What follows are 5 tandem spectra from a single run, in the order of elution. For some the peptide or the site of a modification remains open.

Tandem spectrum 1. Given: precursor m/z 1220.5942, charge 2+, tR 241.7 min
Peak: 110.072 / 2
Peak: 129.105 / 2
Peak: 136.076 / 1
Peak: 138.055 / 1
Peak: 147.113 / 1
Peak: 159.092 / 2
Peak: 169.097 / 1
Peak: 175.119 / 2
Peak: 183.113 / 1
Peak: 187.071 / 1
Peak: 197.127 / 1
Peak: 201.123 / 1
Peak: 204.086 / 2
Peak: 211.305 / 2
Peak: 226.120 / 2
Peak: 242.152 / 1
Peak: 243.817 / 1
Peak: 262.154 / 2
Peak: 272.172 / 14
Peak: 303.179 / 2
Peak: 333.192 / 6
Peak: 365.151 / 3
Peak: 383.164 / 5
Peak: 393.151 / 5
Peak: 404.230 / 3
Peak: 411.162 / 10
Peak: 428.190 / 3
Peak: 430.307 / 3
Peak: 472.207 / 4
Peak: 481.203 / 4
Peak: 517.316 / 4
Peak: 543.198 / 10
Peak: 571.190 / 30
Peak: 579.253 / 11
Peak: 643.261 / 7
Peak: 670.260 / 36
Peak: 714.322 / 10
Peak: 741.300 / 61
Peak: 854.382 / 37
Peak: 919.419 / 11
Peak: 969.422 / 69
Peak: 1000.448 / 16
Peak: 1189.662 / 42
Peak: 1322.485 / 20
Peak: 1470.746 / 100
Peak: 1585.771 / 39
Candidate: DASHC[Carbamidomethyl]VAIDPFFTGTTTTLAWK selected as M+1
Chance of being right: 0.99
Mods: carbamidomethylation on C5 | Monoisotopic mass: 2438.1576 Da | Intensity explained: 71% | Order not shown by the fragments: D1-A2, S3-H4, P10-T18
Fragment matches:
Peak: 110.072 / 2 = immonium H
Peak: 129.105 / 2 = n/a
Peak: 136.076 / 1 = n/a
Peak: 138.055 / 1 = n/a
Peak: 147.113 / 1 = y1
Peak: 159.092 / 2 = immonium W
Peak: 169.097 / 1 = n/a
Peak: 175.119 / 2 = n/a
Peak: 183.113 / 1 = n/a
Peak: 187.071 / 1 = b2
Peak: 197.127 / 1 = n/a
Peak: 201.123 / 1 = n/a
Peak: 204.086 / 2 = n/a
Peak: 211.305 / 2 = n/a
Peak: 226.120 / 2 = n/a
Peak: 242.152 / 1 = n/a
Peak: 243.817 / 1 = n/a
Peak: 262.154 / 2 = n/a
Peak: 272.172 / 14 = n/a
Peak: 303.179 / 2 = n/a
Peak: 333.192 / 6 = y2
Peak: 365.151 / 3 = n/a
Peak: 383.164 / 5 = a4
Peak: 393.151 / 5 = b4-H2O
Peak: 404.230 / 3 = y3
Peak: 411.162 / 10 = b4
Peak: 428.190 / 3 = n/a
Peak: 430.307 / 3 = n/a
Peak: 472.207 / 4 = n/a
Peak: 481.203 / 4 = n/a
Peak: 517.316 / 4 = y4
Peak: 543.198 / 10 = a5
Peak: 571.190 / 30 = b5
Peak: 579.253 / 11 = n/a
Peak: 643.261 / 7 = n/a
Peak: 670.260 / 36 = b6
Peak: 714.322 / 10 = n/a
Peak: 741.300 / 61 = b7
Peak: 854.382 / 37 = b8
Peak: 919.419 / 11 = n/a
Peak: 969.422 / 69 = b9
Peak: 1000.448 / 16 = n/a
Peak: 1189.662 / 42 = n/a
Peak: 1322.485 / 20 = n/a
Peak: 1470.746 / 100 = y13
Peak: 1585.771 / 39 = y14

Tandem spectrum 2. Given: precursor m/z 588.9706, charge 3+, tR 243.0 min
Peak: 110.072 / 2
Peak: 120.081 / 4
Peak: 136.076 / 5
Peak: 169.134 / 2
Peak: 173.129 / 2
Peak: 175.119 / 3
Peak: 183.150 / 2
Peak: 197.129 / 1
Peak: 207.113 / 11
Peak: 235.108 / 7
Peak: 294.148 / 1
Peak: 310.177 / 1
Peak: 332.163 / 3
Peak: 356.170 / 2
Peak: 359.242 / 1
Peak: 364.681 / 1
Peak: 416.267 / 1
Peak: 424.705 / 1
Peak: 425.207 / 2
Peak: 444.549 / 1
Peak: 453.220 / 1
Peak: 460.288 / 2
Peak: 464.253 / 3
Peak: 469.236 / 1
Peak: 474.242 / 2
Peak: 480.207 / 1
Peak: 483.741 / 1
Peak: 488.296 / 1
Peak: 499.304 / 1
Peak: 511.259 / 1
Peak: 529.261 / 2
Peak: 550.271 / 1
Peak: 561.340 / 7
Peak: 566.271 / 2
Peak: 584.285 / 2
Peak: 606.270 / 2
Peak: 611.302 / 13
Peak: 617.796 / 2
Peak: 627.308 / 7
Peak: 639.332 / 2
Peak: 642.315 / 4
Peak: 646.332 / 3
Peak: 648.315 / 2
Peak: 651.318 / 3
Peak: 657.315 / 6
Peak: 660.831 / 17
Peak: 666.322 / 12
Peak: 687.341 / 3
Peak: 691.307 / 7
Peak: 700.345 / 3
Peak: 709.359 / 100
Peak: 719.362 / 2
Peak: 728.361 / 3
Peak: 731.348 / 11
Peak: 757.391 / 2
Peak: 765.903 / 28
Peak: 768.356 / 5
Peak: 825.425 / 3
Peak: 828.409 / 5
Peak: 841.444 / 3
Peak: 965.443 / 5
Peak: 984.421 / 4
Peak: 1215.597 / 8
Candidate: AYLPVAESFGFTTALR and a sodium ion in place of a proton (+21.982 Da), position not fixed by the fragments
Chance of being right: 0.90
Fragment matches:
Peak: 110.072 / 2 = n/a
Peak: 120.081 / 4 = immonium F
Peak: 136.076 / 5 = immonium Y
Peak: 169.134 / 2 = int PV-CO
Peak: 173.129 / 2 = n/a
Peak: 175.119 / 3 = y1
Peak: 183.150 / 2 = n/a
Peak: 197.129 / 1 = int PV
Peak: 207.113 / 11 = a2
Peak: 235.108 / 7 = b2
Peak: 294.148 / 1 = n/a
Peak: 310.177 / 1 = n/a
Peak: 332.163 / 3 = n/a
Peak: 356.170 / 2 = n/a
Peak: 359.242 / 1 = y3
Peak: 364.681 / 1 = n/a
Peak: 416.267 / 1 = n/a
Peak: 424.705 / 1 = n/a
Peak: 425.207 / 2 = n/a
Peak: 444.549 / 1 = n/a
Peak: 453.220 / 1 = n/a
Peak: 460.288 / 2 = y4
Peak: 464.253 / 3 = n/a
Peak: 469.236 / 1 = n/a
Peak: 474.242 / 2 = n/a
Peak: 480.207 / 1 = n/a
Peak: 483.741 / 1 = n/a
Peak: 488.296 / 1 = n/a
Peak: 499.304 / 1 = n/a
Peak: 511.259 / 1 = n/a
Peak: 529.261 / 2 = n/a
Peak: 550.271 / 1 = n/a
Peak: 561.340 / 7 = y5
Peak: 566.271 / 2 = n/a
Peak: 584.285 / 2 = n/a
Peak: 606.270 / 2 = n/a
Peak: 611.302 / 13 = y11++
Peak: 617.796 / 2 = n/a
Peak: 627.308 / 7 = n/a
Peak: 639.332 / 2 = n/a
Peak: 642.315 / 4 = n/a
Peak: 646.332 / 3 = n/a
Peak: 648.315 / 2 = n/a
Peak: 651.318 / 3 = n/a
Peak: 657.315 / 6 = n/a
Peak: 660.831 / 17 = y12++
Peak: 666.322 / 12 = n/a
Peak: 687.341 / 3 = n/a
Peak: 691.307 / 7 = n/a
Peak: 700.345 / 3 = y13-H2O++
Peak: 709.359 / 100 = y13++
Peak: 719.362 / 2 = n/a
Peak: 728.361 / 3 = n/a
Peak: 731.348 / 11 = n/a
Peak: 757.391 / 2 = y14-NH3++
Peak: 765.903 / 28 = y14++
Peak: 768.356 / 5 = n/a
Peak: 825.425 / 3 = n/a
Peak: 828.409 / 5 = n/a
Peak: 841.444 / 3 = n/a
Peak: 965.443 / 5 = n/a
Peak: 984.421 / 4 = n/a
Peak: 1215.597 / 8 = n/a

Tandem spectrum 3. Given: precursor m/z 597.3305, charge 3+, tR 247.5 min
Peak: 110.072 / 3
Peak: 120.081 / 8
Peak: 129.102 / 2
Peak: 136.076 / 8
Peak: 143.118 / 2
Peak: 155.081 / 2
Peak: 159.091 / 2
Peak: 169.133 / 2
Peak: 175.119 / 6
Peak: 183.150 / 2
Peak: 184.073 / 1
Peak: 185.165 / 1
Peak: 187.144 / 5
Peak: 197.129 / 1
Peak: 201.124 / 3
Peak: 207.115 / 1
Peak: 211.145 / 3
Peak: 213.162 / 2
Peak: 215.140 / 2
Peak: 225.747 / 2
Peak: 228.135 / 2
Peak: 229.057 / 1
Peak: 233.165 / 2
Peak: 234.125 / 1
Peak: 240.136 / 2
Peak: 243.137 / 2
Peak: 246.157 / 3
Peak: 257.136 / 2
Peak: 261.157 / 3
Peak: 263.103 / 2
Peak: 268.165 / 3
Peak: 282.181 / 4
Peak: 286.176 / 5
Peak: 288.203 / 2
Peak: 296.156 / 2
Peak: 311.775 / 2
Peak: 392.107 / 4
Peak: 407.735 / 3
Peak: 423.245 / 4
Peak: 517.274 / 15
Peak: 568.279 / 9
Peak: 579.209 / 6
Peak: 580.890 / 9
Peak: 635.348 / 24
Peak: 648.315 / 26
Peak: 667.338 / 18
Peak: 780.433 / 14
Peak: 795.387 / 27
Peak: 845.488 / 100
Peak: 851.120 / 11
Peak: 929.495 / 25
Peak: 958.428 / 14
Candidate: QLAADPALYPLFIEAR selected as M+2
Chance of being right: 0.60
Fragment matches:
Peak: 110.072 / 3 = n/a
Peak: 120.081 / 8 = immonium F
Peak: 129.102 / 2 = n/a
Peak: 136.076 / 8 = immonium Y
Peak: 143.118 / 2 = n/a
Peak: 155.081 / 2 = n/a
Peak: 159.091 / 2 = n/a
Peak: 169.133 / 2 = n/a
Peak: 175.119 / 6 = y1
Peak: 183.150 / 2 = int PL-CO
Peak: 184.073 / 1 = n/a
Peak: 185.165 / 1 = n/a
Peak: 187.144 / 5 = n/a
Peak: 197.129 / 1 = n/a
Peak: 201.124 / 3 = n/a
Peak: 207.115 / 1 = n/a
Peak: 211.145 / 3 = int PL
Peak: 213.162 / 2 = n/a
Peak: 215.140 / 2 = n/a
Peak: 225.747 / 2 = n/a
Peak: 228.135 / 2 = n/a
Peak: 229.057 / 1 = n/a
Peak: 233.165 / 2 = n/a
Peak: 234.125 / 1 = n/a
Peak: 240.136 / 2 = n/a
Peak: 243.137 / 2 = n/a
Peak: 246.157 / 3 = y2
Peak: 257.136 / 2 = n/a
Peak: 261.157 / 3 = n/a
Peak: 263.103 / 2 = n/a
Peak: 268.165 / 3 = n/a
Peak: 282.181 / 4 = int PAL
Peak: 286.176 / 5 = n/a
Peak: 288.203 / 2 = n/a
Peak: 296.156 / 2 = b3-NH3
Peak: 311.775 / 2 = n/a
Peak: 392.107 / 4 = n/a
Peak: 407.735 / 3 = n/a
Peak: 423.245 / 4 = y7++
Peak: 517.274 / 15 = n/a
Peak: 568.279 / 9 = n/a
Peak: 579.209 / 6 = n/a
Peak: 580.890 / 9 = n/a
Peak: 635.348 / 24 = y5
Peak: 648.315 / 26 = n/a
Peak: 667.338 / 18 = b7
Peak: 780.433 / 14 = b8
Peak: 795.387 / 27 = n/a
Peak: 845.488 / 100 = y7
Peak: 851.120 / 11 = n/a
Peak: 929.495 / 25 = n/a
Peak: 958.428 / 14 = n/a

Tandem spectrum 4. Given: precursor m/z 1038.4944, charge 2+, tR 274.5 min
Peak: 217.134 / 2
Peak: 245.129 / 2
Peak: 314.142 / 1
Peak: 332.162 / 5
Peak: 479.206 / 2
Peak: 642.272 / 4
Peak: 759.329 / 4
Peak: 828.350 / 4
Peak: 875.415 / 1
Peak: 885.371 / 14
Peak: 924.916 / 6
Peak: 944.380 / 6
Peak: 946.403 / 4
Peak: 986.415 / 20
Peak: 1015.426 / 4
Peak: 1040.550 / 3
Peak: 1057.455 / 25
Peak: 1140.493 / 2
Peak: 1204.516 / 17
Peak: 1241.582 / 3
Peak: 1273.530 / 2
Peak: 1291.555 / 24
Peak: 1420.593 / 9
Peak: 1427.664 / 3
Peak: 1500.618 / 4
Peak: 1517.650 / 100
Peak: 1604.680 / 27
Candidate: LLPFSPESFATGWYSC[Carbamidomethyl]GR selected as M+1
Chance of being right: 0.99
Mods: carbamidomethylation on C16 | Monoisotopic mass: 2073.9618 Da | Intensity explained: 91% | Order not shown by the fragments: P3-F4, S15-R18
Fragment matches:
Peak: 217.134 / 2 = int PF-CO
Peak: 245.129 / 2 = int PF
Peak: 314.142 / 1 = n/a
Peak: 332.162 / 5 = int PFS
Peak: 479.206 / 2 = y4
Peak: 642.272 / 4 = y5
Peak: 759.329 / 4 = y13++
Peak: 828.350 / 4 = y6
Peak: 875.415 / 1 = n/a
Peak: 885.371 / 14 = y7
Peak: 924.916 / 6 = y16++
Peak: 944.380 / 6 = n/a
Peak: 946.403 / 4 = n/a
Peak: 986.415 / 20 = y8
Peak: 1015.426 / 4 = n/a
Peak: 1040.550 / 3 = n/a
Peak: 1057.455 / 25 = y9
Peak: 1140.493 / 2 = n/a
Peak: 1204.516 / 17 = y10
Peak: 1241.582 / 3 = n/a
Peak: 1273.530 / 2 = y11-H2O
Peak: 1291.555 / 24 = y11
Peak: 1420.593 / 9 = y12
Peak: 1427.664 / 3 = n/a
Peak: 1500.618 / 4 = y13-NH3
Peak: 1517.650 / 100 = y13
Peak: 1604.680 / 27 = y14

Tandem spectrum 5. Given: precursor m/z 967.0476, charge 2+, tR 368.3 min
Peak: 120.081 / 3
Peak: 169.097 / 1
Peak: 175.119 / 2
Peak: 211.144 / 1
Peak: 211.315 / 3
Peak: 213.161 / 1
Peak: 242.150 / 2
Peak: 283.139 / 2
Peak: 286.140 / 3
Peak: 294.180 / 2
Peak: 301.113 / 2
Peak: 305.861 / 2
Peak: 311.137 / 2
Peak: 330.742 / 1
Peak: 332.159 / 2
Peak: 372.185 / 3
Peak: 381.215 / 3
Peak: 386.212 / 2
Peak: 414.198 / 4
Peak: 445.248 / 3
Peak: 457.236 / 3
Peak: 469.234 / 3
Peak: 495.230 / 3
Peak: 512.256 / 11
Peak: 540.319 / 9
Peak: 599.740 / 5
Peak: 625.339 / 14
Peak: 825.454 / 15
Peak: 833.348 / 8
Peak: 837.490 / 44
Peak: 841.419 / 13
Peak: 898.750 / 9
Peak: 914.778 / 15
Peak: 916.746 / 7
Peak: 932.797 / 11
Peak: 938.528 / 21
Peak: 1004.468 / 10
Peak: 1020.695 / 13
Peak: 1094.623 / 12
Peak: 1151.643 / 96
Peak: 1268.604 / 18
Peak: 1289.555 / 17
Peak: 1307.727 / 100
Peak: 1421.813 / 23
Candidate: VLGDQLGVGGVISLLW[Dioxidation]FK
Chance of being right: 0.90
Mods: dioxidation on W16 | Monoisotopic mass: 1932.0720 Da | Intensity explained: 60% | Order not shown by the fragments: V1-L2, G3-L6, G7-V8, G10-V11, S13-L14, F17-K18
Fragment matches:
Peak: 120.081 / 3 = immonium F
Peak: 169.097 / 1 = n/a
Peak: 175.119 / 2 = n/a
Peak: 211.144 / 1 = n/a
Peak: 211.315 / 3 = n/a
Peak: 213.161 / 1 = b2
Peak: 242.150 / 2 = int QL
Peak: 283.139 / 2 = n/a
Peak: 286.140 / 3 = int LGD
Peak: 294.180 / 2 = y2
Peak: 301.113 / 2 = int GDQ
Peak: 305.861 / 2 = n/a
Peak: 311.137 / 2 = n/a
Peak: 330.742 / 1 = n/a
Peak: 332.159 / 2 = int LW[Dioxidation]
Peak: 372.185 / 3 = n/a
Peak: 381.215 / 3 = n/a
Peak: 386.212 / 2 = n/a
Peak: 414.198 / 4 = int LGDQ
Peak: 445.248 / 3 = n/a
Peak: 457.236 / 3 = n/a
Peak: 469.234 / 3 = n/a
Peak: 495.230 / 3 = y3-NH3
Peak: 512.256 / 11 = y3
Peak: 540.319 / 9 = n/a
Peak: 599.740 / 5 = n/a
Peak: 625.339 / 14 = y4
Peak: 825.454 / 15 = y6
Peak: 833.348 / 8 = n/a
Peak: 837.490 / 44 = n/a
Peak: 841.419 / 13 = n/a
Peak: 898.750 / 9 = n/a
Peak: 914.778 / 15 = n/a
Peak: 916.746 / 7 = n/a
Peak: 932.797 / 11 = n/a
Peak: 938.528 / 21 = y7
Peak: 1004.468 / 10 = n/a
Peak: 1020.695 / 13 = n/a
Peak: 1094.623 / 12 = y9
Peak: 1151.643 / 96 = y10
Peak: 1268.604 / 18 = n/a
Peak: 1289.555 / 17 = n/a
Peak: 1307.727 / 100 = y12
Peak: 1421.813 / 23 = b15

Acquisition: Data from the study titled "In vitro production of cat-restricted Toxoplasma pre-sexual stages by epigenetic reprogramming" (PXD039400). Organisms in this study: Homo sapiens and Toxoplasma gondii RH. Recorded for this sample: strain: RH AP2XII-1 mAID / AP2XI-2 mAID; material: infected human foreskin fibroblast cells; genotype: AP2XII-1 and AP2XI-2 conditional double knockdown (auxin-inducible degron); treatment: indole-3-acetic acid (AP2 depletion); time: 48 h; medium: DMEM with 10% fetal bovine serum. The protease used was trypsin. MS instrument: Q Exactive HF.